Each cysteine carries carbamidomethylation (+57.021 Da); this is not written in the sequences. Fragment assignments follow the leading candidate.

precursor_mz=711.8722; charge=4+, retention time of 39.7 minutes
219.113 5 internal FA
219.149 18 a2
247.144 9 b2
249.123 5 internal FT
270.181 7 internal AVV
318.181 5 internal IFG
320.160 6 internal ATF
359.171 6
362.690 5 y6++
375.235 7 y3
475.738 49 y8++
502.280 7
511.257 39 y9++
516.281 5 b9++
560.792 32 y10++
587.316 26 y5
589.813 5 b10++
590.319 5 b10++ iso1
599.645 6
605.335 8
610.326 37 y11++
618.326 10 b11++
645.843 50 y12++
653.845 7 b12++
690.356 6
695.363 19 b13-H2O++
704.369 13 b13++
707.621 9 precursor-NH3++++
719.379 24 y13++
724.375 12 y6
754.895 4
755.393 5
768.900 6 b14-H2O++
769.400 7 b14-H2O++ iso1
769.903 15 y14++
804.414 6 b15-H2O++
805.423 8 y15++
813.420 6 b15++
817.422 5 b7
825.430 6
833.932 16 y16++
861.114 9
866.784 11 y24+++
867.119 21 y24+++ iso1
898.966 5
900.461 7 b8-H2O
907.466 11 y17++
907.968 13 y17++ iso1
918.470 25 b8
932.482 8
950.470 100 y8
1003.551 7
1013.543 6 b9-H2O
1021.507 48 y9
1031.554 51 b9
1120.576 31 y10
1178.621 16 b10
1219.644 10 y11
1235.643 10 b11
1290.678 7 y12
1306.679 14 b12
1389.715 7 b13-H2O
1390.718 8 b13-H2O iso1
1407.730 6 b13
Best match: VFTTRPDTIFGATFAVVAPEHPDLSR, confident, 99%
Mods: none
Elemental formula: C130H198N34O38
Explained intensity: 92%
Bond coverage: 16 of 25
Species: Ferrimicrobium acidiphilum

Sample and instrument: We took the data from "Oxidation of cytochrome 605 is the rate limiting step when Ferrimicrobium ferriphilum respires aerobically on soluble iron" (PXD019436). Material from Ferrimicrobium acidiphilum DSM 19497 was analysed. Conditions of this sample: strain: DSM 19497; material: cells. The protein sample was treated with trypsin for digestion. Instrument: Orbitrap Fusion, HCD.